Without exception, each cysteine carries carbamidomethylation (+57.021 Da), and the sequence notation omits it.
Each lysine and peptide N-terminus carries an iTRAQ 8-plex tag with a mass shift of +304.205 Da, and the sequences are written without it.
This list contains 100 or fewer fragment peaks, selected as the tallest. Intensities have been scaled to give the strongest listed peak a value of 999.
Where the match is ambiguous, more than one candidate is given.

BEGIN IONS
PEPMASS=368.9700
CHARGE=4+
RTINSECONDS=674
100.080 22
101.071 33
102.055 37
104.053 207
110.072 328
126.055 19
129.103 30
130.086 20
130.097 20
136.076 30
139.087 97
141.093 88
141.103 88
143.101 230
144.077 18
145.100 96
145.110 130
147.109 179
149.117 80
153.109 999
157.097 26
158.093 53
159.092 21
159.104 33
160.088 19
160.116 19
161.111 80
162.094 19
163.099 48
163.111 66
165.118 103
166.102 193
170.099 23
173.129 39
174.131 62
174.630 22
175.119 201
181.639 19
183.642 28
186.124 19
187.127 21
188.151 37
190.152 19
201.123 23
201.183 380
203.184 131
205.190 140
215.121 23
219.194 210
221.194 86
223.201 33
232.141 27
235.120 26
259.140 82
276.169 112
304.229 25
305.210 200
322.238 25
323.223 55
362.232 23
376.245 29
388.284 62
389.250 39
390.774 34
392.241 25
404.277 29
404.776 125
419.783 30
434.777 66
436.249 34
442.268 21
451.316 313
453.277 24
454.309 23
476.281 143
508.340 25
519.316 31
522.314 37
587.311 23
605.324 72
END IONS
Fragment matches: 175.12 = y1 +R; 276.17 = y2 +T; 389.25 = y3 +I; 476.28 = y4 +S; 605.32 = y5 +E; 519.32 = y6(2+) +K; 436.25 = b1 +M; 434.78 = b2(2+) +K; 158.09 = y1-NH3; 259.14 = y2-NH3; 186.12 = y3-H2O(2+); 587.31 = y5-H2O; 102.06 = Imm-E; 104.05 = Imm-M; 305.21 = cleaved tag
Best match: MKESITR, probability 90%
Mods: only the fixed ones
Backbone bonds with an ion: 6 of 6
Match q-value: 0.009
Neutral mass: 1471.851 Da

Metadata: Digested with trypsin. Spectra from Q Exactive.